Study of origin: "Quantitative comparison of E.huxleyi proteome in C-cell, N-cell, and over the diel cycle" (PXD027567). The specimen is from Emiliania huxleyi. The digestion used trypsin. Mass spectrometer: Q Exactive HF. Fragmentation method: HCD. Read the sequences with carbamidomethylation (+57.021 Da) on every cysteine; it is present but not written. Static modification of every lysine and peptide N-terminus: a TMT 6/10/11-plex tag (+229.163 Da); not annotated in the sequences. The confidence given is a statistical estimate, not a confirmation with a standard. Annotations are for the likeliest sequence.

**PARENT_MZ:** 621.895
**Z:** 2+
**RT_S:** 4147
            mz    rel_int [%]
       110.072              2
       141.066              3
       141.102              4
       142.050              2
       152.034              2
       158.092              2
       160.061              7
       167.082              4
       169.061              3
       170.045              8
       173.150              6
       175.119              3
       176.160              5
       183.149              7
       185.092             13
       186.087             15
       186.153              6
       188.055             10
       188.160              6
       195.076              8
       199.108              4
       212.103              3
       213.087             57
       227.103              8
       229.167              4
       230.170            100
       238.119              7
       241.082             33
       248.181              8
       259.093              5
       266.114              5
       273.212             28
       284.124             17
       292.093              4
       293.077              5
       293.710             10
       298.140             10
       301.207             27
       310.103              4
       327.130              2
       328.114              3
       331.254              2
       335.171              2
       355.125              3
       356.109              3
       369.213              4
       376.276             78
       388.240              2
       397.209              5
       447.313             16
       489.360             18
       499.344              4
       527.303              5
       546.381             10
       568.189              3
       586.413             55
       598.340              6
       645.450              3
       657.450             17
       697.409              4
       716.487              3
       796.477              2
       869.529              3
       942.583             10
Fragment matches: {"230.170": "tag ion", "376.276": "y(1)", "273.212": "a(1)", "301.207": "b(1)", "447.313": "y(2)", "298.140": "internal PEA", "942.583": "y(7)", "546.381": "y(3)", "598.340": "b(4)", "527.303": "b(3)", "397.209": "internal PEAV", "697.409": "b(5)", "716.487": "y(5)", "645.450": "y(4)", "796.477": "b(6)"}
Interpretation: APEAVVAK - 0.99
Modifications: only the fixed ones; Molecular formula: C51[13C]8H101N11[15N]2O15; Calculated monoisotopic mass: 1241.7749 Da; Matched intensity: 43%; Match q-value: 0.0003; Neutral mass: 1241.775 Da; Order taken from the database: P2-E3